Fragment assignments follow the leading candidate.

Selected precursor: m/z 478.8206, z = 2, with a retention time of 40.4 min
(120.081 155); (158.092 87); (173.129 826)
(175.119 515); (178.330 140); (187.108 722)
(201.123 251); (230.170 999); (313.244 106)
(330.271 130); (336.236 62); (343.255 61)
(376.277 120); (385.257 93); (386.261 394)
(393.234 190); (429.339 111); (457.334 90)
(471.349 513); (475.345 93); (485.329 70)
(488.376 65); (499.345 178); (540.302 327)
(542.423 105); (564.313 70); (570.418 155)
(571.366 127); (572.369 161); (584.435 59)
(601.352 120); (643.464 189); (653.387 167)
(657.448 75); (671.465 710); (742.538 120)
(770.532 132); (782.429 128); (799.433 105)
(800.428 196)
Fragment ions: 173.129: a2; 187.108: y2; 201.123: b2; 230.170: intact tag; 336.236: b4++; 570.418: int(LK(+229.16)V); 584.435: int(LLK(+229.16)); 671.465: b4; 742.538: a5; 770.532: b5
Candidates:
1) SLLK(+229.16)VPA 80%
Neutral mass: 955.627 Da

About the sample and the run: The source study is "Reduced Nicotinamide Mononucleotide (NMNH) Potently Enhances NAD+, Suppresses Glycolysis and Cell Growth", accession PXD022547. Sampled organism(s): Homo sapiens. The protease here was trypsin. Which instrument and fragmentation? Orbitrap Fusion Lumos and HCD.